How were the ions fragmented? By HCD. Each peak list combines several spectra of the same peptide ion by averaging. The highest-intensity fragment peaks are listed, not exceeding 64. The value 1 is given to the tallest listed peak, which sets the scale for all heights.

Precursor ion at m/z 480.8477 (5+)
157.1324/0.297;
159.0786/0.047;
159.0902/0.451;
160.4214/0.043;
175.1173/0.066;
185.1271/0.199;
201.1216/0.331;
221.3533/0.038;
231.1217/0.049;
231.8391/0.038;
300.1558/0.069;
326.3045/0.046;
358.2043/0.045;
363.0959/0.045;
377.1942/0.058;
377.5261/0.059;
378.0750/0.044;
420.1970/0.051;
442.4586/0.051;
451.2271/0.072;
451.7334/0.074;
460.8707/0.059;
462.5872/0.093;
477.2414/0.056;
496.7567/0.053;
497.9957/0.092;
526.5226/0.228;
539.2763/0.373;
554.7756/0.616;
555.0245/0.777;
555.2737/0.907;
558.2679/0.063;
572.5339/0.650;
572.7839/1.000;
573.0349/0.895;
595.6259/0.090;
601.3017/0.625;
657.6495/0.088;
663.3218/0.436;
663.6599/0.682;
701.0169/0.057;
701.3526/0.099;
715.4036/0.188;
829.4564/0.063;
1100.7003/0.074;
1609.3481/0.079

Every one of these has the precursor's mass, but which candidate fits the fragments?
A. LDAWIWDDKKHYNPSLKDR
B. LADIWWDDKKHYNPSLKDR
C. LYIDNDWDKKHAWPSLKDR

B, which is LADIWWDDKKHYNPSLKDR. Ion matches (b and y): 11 for A, 13 for B and 3 for C.

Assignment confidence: 99%
Peak identities:
a2: 157.1324
imm W: 159.0902
y1: 175.1173
b2: 185.1271
b3: 300.1558
y6^2: 358.2043
y9^3: 377.1942
y9^3 isotope: 377.5261
y11^3: 462.5872
p-H2O^5: 477.2414
y8^2: 496.7567
y13^3: 539.2763
y14^3: 601.3017
y15^3: 663.3218
y15^3 isotope: 663.6599
y16^3: 701.0169
y16^3 isotope: 701.3526
y6: 715.4036
y7: 829.4564